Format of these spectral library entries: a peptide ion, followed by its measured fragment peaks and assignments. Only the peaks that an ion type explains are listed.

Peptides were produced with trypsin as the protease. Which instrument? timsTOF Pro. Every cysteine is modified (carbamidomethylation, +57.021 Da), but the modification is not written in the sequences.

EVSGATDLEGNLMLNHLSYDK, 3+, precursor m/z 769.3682
426.196 7 b(5)-H2O
512.230 9 y(4)
527.251 7 b(6)-H2O
625.325 6 y(5)
674.344 6 y(11)²⁺
762.372 5 y(6)
876.427 5 y(7)
922.941 5 y(16)-H2O²⁺
967.477 6 y(17)²⁺
989.508 15 y(8)
1404.692 26 y(12)
1515.721 12 y(13)-H2O
1533.730 45 y(13)
1646.814 19 y(14)
1761.840 38 y(15)
1862.895 50 y(16)
1990.950 30 y(18)
2059.960 41 y(19)-H2O
2077.982 100 y(19)
Posterior probability: 99%